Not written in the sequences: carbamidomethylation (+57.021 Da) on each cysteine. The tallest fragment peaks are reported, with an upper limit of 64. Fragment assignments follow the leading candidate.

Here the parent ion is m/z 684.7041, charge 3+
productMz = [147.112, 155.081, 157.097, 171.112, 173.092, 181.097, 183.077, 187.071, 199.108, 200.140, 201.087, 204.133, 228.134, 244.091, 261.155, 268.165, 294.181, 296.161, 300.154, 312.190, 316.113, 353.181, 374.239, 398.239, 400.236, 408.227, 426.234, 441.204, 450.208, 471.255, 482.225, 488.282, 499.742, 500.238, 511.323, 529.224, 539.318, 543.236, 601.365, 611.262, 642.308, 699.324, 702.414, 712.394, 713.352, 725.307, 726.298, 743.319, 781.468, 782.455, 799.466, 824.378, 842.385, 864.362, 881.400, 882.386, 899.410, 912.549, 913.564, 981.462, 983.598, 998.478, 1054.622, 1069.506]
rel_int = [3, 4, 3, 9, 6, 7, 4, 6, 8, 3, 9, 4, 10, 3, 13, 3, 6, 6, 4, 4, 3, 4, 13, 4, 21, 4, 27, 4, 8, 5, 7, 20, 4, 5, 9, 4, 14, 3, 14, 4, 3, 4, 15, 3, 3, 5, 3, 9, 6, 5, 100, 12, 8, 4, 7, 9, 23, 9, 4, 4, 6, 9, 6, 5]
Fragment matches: 147.11 [y1 +K], 204.13 [y2 +G], 261.16 [y3 +G], 374.24 [y4 +I], 488.28 [y5 +N], 601.37 [y6 +I], 702.41 [y7 +T], 799.47 [y8 +P], 400.24 [y8 2+], 912.55 [y9 +L], 1054.62 [y11 +AA], 201.09 [b2 +EA], 500.24 [b5 +LGE], 743.32 [b7 +EN], 842.39 [b8 +V], 899.41 [b9 +G], 998.48 [b10 +V], 1069.51 [b11 +A], 471.26 [y5-NH3], 183.08 [b2-H2O], 296.16 [b3-H2O], 353.18 [b4-H2O], 482.23 [b5-H2O], 611.26 [b6-H2O], 725.31 [b7-H2O], 726.30 [b7-NH3], 824.38 [b8-H2O], 881.40 [b9-H2O], 882.39 [b9-NH3], 173.09 [a2], 157.10 [int(VG)], 171.11 [int(LG)], 181.10 [int(PT-H2O)], 187.07 [int(GE)], 199.11 [int(PT)], 200.14 [int(IN-CO)], 228.13 [int(IN)], 244.09 [int(EN)], 294.18 [int(LPT-H2O)], 300.15 [int(LGE)], 312.19 [int(LPT)], 316.11 [int(GEE)], 398.24 [int(INIG)], 426.23 [int(PTIN)], 539.32 [int(PTINI)]
Putative peptide: EALGEENVGVAALPTINIGGK, 99%
Precursor mass error: +0.3 ppm
Measured neutral mass: 2051.090 Da

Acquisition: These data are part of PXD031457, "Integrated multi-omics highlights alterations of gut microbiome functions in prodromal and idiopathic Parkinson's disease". Conditions of this sample: organism: human gut metagenome; material: feces; clinical group: idiopathic REM sleep behaviour disorder. Peptides were produced with trypsin as the protease. Spectra from Q Exactive HF.